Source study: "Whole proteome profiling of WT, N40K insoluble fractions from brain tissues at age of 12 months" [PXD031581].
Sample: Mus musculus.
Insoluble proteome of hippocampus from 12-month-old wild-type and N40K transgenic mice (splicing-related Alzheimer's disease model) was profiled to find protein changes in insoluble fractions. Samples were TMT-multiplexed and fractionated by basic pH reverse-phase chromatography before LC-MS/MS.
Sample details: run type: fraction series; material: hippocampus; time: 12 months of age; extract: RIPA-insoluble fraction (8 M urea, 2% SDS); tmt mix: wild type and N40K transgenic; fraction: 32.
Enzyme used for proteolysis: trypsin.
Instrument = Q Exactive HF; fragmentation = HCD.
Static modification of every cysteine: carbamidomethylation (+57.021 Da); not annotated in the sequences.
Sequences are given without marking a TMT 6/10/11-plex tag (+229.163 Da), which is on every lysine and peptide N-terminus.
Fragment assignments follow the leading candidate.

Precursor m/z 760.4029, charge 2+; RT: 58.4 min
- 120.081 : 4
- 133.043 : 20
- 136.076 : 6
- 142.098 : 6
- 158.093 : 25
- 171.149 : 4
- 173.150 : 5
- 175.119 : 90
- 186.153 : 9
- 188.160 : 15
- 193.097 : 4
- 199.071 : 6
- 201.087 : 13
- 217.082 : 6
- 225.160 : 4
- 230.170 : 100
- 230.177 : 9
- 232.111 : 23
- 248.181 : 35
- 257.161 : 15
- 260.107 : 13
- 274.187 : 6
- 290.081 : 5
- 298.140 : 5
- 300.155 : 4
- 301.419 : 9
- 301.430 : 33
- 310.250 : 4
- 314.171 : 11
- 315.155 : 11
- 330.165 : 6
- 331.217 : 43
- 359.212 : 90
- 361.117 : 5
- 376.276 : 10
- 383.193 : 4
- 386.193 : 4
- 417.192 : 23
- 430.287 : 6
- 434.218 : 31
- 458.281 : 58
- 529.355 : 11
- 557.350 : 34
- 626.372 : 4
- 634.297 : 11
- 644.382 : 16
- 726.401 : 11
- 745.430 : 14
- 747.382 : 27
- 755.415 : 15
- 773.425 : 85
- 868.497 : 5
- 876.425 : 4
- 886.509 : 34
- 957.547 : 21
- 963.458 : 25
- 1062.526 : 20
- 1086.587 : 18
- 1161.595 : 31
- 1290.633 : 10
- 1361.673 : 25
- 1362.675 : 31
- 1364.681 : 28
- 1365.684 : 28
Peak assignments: tag ion (230.170), b1 (359.212), y1 (175.119), b5 (773.425), b2 (458.281), a1 (331.217), b3 (557.350), b6 (886.509), y3 (434.218), y10 (1161.595), y6 (747.382), y1-NH3 (158.093), y8 (963.458), y3-NH3 (417.192), internal-CV-CO (232.111), b7 (957.547), Imm-C(cam) (133.043), y9 (1062.526), b8 (1086.587), b4 (644.382), y2-NH3 (257.161), b5-H2O (755.415), a5 (745.430), internal-CV (260.107), internal-AE (201.087), y5 (634.297), a3 (529.355), internal-ELA (314.171), y2 (274.187), a2 (430.287), internal-SE (217.082), internal-SE-H2O (199.071), internal-SEL (330.165), internal-EC (290.081), internal-AEC (361.117), b6-H2O (868.497), y7 (876.425), b4-H2O (626.372)
Likeliest peptide: EVVSELAECVR (secure, 99%)
Mods: only the fixed ones; Elemental formula: C61[13C]4H111N16[15N]O22S; Monoisotopic mass: 1518.7915 Da; Precursor mass error: -0.2 ppm; Intensity explained: 75%; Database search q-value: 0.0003; Species: Mus musculus; Observed mass: 1518.791 Da